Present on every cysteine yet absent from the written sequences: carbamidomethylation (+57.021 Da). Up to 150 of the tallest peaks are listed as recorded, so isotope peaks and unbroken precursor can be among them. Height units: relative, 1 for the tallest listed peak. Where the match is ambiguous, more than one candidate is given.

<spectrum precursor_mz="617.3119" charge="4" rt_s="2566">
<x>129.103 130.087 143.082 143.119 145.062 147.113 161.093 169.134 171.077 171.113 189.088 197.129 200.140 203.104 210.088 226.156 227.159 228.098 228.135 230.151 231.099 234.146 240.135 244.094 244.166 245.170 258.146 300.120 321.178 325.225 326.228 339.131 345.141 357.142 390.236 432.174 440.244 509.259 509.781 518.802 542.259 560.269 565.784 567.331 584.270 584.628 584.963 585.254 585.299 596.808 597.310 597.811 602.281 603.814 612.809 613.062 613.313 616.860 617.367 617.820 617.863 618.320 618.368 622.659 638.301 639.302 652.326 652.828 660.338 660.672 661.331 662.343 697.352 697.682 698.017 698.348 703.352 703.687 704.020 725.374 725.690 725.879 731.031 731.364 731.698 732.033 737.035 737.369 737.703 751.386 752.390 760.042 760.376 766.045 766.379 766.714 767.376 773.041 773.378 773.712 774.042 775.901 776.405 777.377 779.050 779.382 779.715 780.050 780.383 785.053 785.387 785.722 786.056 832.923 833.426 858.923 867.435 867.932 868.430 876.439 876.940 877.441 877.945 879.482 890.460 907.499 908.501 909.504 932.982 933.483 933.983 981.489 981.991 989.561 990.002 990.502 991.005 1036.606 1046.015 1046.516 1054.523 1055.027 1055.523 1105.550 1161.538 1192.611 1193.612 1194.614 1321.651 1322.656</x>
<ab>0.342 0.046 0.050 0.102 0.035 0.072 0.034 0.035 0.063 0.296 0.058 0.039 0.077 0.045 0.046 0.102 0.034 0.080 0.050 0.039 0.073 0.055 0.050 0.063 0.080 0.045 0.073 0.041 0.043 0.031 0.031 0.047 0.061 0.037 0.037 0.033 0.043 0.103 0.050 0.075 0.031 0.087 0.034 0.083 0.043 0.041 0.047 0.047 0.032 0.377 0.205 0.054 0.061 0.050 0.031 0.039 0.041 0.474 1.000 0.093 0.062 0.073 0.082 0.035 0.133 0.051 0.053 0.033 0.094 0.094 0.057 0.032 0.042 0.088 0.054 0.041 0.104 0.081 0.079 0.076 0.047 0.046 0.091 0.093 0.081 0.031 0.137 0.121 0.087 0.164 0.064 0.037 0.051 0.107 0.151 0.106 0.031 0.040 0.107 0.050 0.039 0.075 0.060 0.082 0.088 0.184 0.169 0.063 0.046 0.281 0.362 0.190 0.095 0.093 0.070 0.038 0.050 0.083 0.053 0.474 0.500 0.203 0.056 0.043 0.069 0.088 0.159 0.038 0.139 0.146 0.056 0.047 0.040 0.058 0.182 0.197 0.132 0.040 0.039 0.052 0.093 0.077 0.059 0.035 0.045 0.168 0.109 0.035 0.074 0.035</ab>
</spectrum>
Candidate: IGSTENISNTKEPSEKLESTSSK
ID confidence: very strong, 99%
Mods: none
Formula: C101H172N28O43
Error: +2.1 ppm
Bond coverage: 19 of 22
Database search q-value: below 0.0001
From protein: E3 ubiquitin-protein ligase RBBP6 (RBBP6, Q7Z6E9)
Species: Homo sapiens
Observed mass: 2465.218 Da
Order not shown by the fragments: P13-E15, S19-T20
Matched peaks: y16^2 M+1 = 876.940, y16^2 = 876.439, y11^2 = 596.808, y22^3 M+1 = 785.387, y1-H2O = 129.103, b2 = 171.113, y22^3 = 785.053, y11^2 M+1 = 597.310, y16^2 M+2 = 877.441, y18^2 M+1 = 990.502, y22^3 M+2 = 785.722, y18^2 = 990.002, y11 = 1192.611, y7 = 751.386, y21^3 M+1 = 766.379, y17^2 M+1 = 933.483, y17^2 = 932.982, y20^3 = 737.035, y6 = 638.301, y18^2 M+2 = 991.005, y20^3 M+1 = 737.369, y11 M+1 = 1193.612, y21^3 = 766.045, y21^3 M+2 = 766.714, y19^3 = 703.352, y5 = 509.259, a2 = 143.119, y22^3 M+3 = 786.056, y18^3 = 660.338, y18^3 M+1 = 660.672, y15^2 = 832.923, y19^2 = 1054.523, y20^3 M+2 = 737.703, y16-NH3^2 = 867.932, y19^3 M+1 = 703.687, y19^3 M+2 = 704.020, internal NI-CO = 200.140, y19^2 M+1 = 1055.027, y13^2 = 725.374, y14^2 = 775.901, y12 = 1321.651, internal TE = 231.099, b3 = 258.146, y1 = 147.113, y15^2 M+1 = 833.426, y7 M+1 = 752.390, internal ST-H2O = 171.077, internal EN = 244.094, internal TEN = 345.141, b6 = 602.281, y14^2 M+1 = 776.405, y19^2 M+2 = 1055.523, internal ST = 189.088, y12^2 = 661.331, y17^2 M+2 = 933.983, y16^2 M+3 = 877.945, y2 = 234.146, y11^2 M+2 = 597.811, y12-H2O^2 = 652.326, y16-NH3^2 M+1 = 868.430, y19-NH3^2 M+1 = 1046.516, y6 M+1 = 639.302, internal NI = 228.135, b3-H2O = 240.135, y16-H2O^2 = 867.435, y18-NH3^2 = 981.489, y16^3 M+1 = 584.963, b6-NH3 = 585.254, y13^2 M+1 = 725.879, y1-NH3 = 130.087, y4-NH3^2 = 203.104, y8 = 879.482, y3 = 321.178, b6-H2O = 584.270, y8^2 = 440.244, b7-H2O = 697.352, p-NH3^4 M+1 = 613.313, y16^3 = 584.628, y18-NH3^2 M+1 = 981.991, a3 = 230.151, p-NH3^4 = 613.062, y19-NH3^2 = 1046.015, y11 M+2 = 1194.614, internal GS = 145.062, y12 M+1 = 1322.656, y3^2 = 161.093, internal STEN = 432.174, y12-H2O^2 M+1 = 652.828, y16^3 M+2 = 585.299, p-H2O^4 = 612.809

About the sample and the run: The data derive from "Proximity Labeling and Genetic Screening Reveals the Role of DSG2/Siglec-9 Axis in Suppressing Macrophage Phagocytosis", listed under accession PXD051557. Organism(s): Homo sapiens. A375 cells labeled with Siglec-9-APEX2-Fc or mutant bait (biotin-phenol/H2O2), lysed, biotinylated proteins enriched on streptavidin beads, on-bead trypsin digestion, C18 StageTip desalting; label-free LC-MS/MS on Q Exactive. The sample: strain: A375 melanoma cell line; material: cells; extract: streptavidin enrichment of biotinylated proteins. The protease used was trypsin. Fragment spectra were generated by HCD and measured on Q Exactive.